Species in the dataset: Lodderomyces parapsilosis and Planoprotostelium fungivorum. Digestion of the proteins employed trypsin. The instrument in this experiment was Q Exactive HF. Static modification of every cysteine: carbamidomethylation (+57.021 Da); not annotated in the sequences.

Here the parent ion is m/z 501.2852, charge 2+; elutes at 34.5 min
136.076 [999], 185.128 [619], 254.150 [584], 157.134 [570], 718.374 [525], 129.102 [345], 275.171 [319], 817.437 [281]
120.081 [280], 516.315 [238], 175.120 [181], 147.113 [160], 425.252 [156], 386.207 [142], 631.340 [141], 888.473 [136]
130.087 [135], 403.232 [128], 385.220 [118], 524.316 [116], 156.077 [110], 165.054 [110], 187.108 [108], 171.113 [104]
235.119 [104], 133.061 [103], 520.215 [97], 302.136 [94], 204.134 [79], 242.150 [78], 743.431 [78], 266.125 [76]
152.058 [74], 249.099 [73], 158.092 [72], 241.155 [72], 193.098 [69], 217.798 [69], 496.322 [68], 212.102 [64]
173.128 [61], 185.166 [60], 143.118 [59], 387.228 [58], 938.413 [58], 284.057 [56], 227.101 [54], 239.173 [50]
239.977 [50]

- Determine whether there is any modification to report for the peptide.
  Modifications to report: none.

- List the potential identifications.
  LAVSDLQGAK
Probability correct: 0.99

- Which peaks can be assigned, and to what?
  147.11: y1, 275.17: y3, 403.23: y4, 516.32: y5, 631.34: y6, 718.37: y7, 817.44: y8, 888.47: y9, 185.13: b2, 129.10: y1-H2O, 130.09: y1-NH3, 385.22: y4-H2O, 386.21: y4-NH3, 157.13: a2, 143.12: internal AV-CO, 171.11: internal AV, 187.11: internal VS, 242.15: internal LQ, 302.14: internal VSD